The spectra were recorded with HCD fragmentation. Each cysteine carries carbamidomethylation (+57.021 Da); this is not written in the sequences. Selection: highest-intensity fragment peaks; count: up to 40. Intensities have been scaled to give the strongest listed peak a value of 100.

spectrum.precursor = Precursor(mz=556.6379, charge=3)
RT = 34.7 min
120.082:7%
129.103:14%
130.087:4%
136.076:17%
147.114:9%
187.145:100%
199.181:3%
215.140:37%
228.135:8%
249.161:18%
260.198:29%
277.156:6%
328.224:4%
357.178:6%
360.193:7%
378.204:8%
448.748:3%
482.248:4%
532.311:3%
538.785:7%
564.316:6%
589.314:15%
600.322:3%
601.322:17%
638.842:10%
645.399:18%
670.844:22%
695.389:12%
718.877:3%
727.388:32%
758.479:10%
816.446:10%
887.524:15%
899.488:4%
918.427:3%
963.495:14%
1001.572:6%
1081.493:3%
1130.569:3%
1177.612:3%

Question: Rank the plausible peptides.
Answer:
#1 TLLYTIM(+15.99)SKPEDLK: very high

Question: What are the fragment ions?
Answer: a(2) (187.145) | b(2) (215.140) | y(12)++ (727.388) | y(2) (260.198) | y(11)++ (670.844) | internal-LY-CO (249.161) | immonium Y (136.076) | y(5) (601.322) | y(10)++ (589.314) | y(8) (963.495) | y(1)-H2O (129.103) | y(12)-CH4SO++ (695.389) | y(7) (816.446) | y(11)-CH4SO++ (638.842) | y(1) (147.114) | internal-LYT (378.204) | y(9)++ (538.785) | internal-LYT-H2O (360.193) | internal-LY (277.156) | y(1)-NH3 (130.087) | y(8)++ (482.248) | y(8)-CH4SO (899.488) | b(3) (328.224) | y(10) (1177.612) | y(12)-NH3++ (718.877)

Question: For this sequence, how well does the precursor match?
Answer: Calc. m/z 556.6357, error +4.0 ppm.

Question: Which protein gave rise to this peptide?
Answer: Interferon alpha/beta receptor 2 (IFNAR2, P48551), residues 67 to 80.

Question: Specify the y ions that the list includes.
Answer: y1, y2, y5, y7, y8, y9, y10, y11 and y12.